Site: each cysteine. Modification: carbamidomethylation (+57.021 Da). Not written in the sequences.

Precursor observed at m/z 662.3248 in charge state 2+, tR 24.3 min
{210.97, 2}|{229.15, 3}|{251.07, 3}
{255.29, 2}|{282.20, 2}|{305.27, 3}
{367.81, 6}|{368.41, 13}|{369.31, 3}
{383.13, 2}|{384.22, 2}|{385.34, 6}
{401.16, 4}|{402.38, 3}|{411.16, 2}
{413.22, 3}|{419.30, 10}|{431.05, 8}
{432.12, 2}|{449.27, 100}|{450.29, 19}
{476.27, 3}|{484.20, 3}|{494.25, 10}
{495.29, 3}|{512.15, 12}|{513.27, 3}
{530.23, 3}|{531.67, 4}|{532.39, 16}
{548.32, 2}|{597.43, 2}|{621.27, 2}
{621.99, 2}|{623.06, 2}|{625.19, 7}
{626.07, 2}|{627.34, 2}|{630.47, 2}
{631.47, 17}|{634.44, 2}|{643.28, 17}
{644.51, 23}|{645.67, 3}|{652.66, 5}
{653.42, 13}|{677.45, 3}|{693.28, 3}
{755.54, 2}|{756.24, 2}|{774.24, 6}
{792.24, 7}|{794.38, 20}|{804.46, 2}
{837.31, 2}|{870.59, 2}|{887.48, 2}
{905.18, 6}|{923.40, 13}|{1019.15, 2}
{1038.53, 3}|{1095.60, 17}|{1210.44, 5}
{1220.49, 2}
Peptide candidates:
* LDGDEYVLNGTK	very strong
PTMs: none | Calculated monoisotopic mass: 1322.6354 Da | Mass error: -0.3 ppm | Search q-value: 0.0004 | From protein: Acyl-CoA dehydrogenase (acdA_2, A0A136WB49) | Position in protein: 143-154 | Measured neutral mass: 1322.635 Da
Peak labels:
m/z 210.97: b2-H2O
m/z 229.15: b2
m/z 305.27: y3
m/z 383.13: b4-H2O
m/z 419.30: y4
m/z 512.15: b5-H2O
m/z 513.27: b5-H2O isotope
m/z 530.23: b5
m/z 532.39: y5
m/z 631.47: y6
m/z 653.42: precursor-H2O++
m/z 693.28: b6
m/z 774.24: b7-H2O
m/z 792.24: b7
m/z 794.38: y7
m/z 887.48: b8-H2O
m/z 923.40: y8
m/z 1038.53: y9
m/z 1095.60: y10
m/z 1210.44: y11

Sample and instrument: Organisms in this study: Acetobacterium wieringae and Anaerotignum neopropionicum DSM 3847. The protein sample was treated with trypsin for digestion. Precursors were fragmented using CID; instrument: LTQ Orbitrap. Low-resolution MS/MS; allow 0.5 m/z on fragment masses.